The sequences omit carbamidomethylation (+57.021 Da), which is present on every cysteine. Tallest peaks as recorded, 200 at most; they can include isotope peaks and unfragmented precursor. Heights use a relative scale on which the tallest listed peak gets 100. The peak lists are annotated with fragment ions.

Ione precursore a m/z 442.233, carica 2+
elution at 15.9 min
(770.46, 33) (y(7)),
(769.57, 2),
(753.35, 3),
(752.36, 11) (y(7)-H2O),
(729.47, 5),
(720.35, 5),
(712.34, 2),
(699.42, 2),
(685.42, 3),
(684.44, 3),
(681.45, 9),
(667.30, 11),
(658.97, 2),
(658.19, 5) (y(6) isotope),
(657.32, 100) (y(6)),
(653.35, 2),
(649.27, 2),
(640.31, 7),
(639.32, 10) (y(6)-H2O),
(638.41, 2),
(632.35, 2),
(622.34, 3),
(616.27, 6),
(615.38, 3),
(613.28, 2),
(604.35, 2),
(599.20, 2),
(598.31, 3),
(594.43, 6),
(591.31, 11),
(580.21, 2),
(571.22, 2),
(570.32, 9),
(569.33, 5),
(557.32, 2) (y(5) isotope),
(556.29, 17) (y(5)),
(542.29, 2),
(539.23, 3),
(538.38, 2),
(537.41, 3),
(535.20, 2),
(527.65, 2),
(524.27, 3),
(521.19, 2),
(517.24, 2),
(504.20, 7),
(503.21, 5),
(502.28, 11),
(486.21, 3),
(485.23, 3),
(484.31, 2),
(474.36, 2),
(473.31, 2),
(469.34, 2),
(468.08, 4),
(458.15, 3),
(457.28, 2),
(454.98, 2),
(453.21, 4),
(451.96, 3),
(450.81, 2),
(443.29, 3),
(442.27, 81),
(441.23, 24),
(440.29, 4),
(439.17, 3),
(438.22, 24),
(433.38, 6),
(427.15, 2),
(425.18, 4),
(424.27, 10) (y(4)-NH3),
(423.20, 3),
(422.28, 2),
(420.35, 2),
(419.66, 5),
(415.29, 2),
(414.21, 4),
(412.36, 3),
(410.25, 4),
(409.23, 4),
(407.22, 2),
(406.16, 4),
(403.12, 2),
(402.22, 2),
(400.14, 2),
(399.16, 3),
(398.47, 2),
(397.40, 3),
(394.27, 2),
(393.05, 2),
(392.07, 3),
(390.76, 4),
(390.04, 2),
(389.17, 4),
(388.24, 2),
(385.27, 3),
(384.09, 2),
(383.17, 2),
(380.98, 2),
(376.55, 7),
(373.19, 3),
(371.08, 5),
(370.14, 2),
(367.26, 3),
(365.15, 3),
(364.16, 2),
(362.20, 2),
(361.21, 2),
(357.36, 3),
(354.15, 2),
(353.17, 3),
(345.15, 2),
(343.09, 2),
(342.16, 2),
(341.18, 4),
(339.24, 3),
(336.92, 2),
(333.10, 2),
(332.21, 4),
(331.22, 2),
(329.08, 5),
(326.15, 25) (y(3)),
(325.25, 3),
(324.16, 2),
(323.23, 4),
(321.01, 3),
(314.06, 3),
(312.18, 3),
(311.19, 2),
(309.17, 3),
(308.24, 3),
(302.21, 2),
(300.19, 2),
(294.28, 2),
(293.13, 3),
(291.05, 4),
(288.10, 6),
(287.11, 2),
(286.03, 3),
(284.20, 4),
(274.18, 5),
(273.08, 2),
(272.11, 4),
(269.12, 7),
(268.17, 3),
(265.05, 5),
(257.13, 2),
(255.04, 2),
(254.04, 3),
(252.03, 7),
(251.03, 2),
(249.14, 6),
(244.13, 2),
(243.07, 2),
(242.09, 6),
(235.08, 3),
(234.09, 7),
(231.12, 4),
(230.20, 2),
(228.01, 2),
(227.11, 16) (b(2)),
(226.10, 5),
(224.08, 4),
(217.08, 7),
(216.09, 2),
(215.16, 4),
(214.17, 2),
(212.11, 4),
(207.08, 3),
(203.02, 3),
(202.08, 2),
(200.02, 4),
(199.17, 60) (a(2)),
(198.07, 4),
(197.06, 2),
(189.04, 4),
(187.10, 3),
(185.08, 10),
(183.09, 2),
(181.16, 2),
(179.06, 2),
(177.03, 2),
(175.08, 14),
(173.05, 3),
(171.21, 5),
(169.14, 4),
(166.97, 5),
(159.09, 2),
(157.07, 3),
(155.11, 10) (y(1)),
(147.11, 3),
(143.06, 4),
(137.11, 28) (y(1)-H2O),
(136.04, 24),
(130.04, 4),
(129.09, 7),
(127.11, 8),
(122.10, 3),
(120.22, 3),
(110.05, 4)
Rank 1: LLTDDGNK[Label:13C(6)15N(2)], 0.99
Modifications: a heavy SILAC label on K8; Protein's organism: Homo sapiens; Observed mass: 882.451 Da; Order taken from the database: G6-N7

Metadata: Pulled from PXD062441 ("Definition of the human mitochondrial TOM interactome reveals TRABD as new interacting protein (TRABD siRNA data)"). Sample species: Homo sapiens. Digestion enzyme: trypsin. Fragmentation was carried out by HCD, with Orbitrap Ascend as the instrument. The fragment scans are low resolution (about ±0.5 m/z).